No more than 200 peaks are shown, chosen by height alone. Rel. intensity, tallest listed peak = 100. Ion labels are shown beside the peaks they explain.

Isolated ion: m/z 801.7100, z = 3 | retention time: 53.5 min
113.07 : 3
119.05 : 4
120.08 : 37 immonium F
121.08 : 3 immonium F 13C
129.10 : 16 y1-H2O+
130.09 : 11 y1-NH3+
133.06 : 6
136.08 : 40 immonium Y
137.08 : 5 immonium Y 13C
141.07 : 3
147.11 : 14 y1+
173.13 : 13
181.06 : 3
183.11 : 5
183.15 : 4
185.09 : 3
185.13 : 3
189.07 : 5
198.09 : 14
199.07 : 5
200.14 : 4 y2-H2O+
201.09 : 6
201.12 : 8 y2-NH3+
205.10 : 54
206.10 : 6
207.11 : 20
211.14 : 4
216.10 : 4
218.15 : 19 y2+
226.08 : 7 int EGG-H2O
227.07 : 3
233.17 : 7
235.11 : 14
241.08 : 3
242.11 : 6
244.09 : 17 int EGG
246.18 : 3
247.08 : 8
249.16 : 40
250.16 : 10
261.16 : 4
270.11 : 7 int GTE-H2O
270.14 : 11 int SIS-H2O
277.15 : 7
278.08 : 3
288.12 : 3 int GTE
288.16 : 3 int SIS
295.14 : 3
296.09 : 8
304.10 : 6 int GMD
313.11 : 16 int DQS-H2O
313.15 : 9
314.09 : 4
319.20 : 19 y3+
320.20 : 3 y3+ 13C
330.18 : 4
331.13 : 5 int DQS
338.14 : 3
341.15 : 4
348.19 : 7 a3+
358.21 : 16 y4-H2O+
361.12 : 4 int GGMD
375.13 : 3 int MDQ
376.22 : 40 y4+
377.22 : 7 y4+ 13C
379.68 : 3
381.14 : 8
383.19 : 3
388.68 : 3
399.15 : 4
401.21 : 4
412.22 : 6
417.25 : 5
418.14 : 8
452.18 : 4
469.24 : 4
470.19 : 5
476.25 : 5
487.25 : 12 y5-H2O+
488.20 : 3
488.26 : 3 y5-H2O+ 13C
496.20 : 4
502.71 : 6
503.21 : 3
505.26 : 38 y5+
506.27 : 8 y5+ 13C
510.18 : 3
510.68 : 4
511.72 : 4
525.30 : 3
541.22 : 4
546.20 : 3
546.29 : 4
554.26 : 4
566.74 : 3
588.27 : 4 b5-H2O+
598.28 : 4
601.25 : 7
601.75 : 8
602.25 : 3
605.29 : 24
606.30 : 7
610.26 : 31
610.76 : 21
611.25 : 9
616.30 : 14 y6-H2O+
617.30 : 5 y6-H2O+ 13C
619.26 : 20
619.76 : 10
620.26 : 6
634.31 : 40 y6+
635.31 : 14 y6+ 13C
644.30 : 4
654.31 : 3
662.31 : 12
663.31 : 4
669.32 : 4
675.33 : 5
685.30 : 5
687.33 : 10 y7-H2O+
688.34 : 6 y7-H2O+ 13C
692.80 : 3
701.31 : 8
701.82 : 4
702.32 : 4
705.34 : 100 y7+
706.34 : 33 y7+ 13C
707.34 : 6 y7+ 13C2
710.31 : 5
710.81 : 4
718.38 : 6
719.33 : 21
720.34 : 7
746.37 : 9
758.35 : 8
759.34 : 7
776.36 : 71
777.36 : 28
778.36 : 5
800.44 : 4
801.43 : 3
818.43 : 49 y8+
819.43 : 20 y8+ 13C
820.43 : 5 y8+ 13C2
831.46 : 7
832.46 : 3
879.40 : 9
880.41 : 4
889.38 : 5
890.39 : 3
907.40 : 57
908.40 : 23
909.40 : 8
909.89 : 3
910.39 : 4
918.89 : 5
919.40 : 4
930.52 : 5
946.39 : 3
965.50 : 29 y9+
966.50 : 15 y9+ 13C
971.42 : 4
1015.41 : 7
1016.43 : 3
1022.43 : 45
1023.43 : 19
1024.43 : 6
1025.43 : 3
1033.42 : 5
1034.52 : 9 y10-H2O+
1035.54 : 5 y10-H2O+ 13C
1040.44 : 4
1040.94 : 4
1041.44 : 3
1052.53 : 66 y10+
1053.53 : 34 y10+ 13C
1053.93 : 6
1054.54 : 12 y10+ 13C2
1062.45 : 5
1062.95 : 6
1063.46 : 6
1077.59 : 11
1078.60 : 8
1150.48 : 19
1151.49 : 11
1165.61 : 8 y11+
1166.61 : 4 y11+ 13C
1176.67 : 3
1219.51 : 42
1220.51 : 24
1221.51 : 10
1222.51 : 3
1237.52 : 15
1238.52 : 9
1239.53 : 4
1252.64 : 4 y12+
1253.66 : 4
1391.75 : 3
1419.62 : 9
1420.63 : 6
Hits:
  [Acetyl]-YIGTEGGGMDQSISFLAEEGTAK | highly likely
Modified residues: acetylation on the N-terminus
Molecular formula: C103H159N25O39S
Share of listed intensity explained: 41%
Backbone bonds with an ion: 12 of 22
Taxon: Homo sapiens
Order not fixed by the main ion series: Y1-Q11

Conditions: Biological source: Homo sapiens. Proteins were subjected to digestion with trypsin. Dissociation method: HCD.